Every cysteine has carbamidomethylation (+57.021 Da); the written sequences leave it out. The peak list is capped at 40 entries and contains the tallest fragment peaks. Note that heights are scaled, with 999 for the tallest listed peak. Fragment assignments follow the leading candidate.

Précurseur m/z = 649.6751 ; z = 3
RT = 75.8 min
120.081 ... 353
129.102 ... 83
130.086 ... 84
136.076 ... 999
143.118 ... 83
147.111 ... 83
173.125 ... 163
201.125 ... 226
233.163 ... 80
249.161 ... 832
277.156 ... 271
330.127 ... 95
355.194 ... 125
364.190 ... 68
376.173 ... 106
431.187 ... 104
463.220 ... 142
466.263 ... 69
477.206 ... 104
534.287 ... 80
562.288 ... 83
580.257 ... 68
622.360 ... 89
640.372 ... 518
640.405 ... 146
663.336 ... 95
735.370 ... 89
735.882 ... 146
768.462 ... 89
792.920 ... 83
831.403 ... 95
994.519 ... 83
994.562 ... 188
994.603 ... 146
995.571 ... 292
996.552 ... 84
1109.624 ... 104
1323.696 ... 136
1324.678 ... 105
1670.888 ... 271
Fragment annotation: 136.076 Imm-Y; 249.161 a2+; 640.372 y5+; 120.081 Imm-F; 277.156 b2+; 1670.888 y14+; 201.125 internal LS; 994.562 y8+; 735.882 y12++; 463.220 internal SLFD; 1323.696 y11+; 355.194 internal PEK; 330.127 internal DVD; 768.462 y6+; 130.086 y1-NH3+; 129.102 y1-H2O+; 147.111 y1+; 364.190 b3+
Top hit: YLSLFDVDPEKPPWLK
Match probability: 99%
Competing matches: none in contention
Modifications: none; Molecular formula: C95H139N19O25; Precursor error: -7.9 ppm; Matched intensity: 67%; Backbone bonds with an ion: 8 of 15; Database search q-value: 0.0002; Order taken from the database: Y1-L2, D6-D8, P9-E10, P12-L15

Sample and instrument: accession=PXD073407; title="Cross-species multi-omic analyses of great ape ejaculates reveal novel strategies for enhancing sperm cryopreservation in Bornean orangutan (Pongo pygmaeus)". The study covers Pan troglodytes and Pongo pygmaeus. Conditions of this sample: material: sperm cells. The proteins underwent trypsin digestion. Tandem mass spectra were obtained on Orbitrap Fusion.